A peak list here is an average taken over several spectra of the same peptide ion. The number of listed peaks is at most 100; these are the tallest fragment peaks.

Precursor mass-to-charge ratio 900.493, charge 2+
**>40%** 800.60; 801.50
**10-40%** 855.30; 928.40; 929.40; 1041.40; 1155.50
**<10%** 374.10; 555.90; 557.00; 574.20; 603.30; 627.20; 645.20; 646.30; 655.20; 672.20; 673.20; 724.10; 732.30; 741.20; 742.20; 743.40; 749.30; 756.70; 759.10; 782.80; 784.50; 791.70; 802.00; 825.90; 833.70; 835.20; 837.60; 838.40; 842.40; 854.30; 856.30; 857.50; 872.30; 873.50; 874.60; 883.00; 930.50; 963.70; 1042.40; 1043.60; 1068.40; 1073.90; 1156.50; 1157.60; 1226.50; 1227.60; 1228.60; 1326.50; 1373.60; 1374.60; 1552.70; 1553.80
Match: SLPEFANLPVEELITK, 99%
PTMs: none; Chemical formula: C83H134N18O26; Share of listed intensity explained: 66%; Cleavages seen: 9 of 15; From protein: Superoxide dismutase [Mn] (sodA, P00448); Protein positions: 45-60
Annotated peaks:
732.30 y6
928.40 y8 +PV
1041.40 y9 +L
1155.50 y10 +N
1226.50 y11 +A
1373.60 y12 +F
800.60 y14(2+) +PE
645.20 b6
759.10 b7 +N
872.30 b8 +L
1068.40 b10 +PV
1326.50 b12 +EE
1552.70 b14 +LI
627.20 b6-H2O
741.20 b7-H2O
742.20 b7-NH3
854.30 b8-H2O
855.30 b8-NH3
646.30 b6 13C
856.30 b8-NH3 13C
929.40 y8 13C
1042.40 y9 13C
1156.50 y10 13C
1227.60 y11 13C
1374.60 y12 13C
1553.80 b14 13C

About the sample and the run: This sample is of Escherichia coli origin. Fragmentation was done with CID. MS2 resolution: low (0.5 m/z tolerance).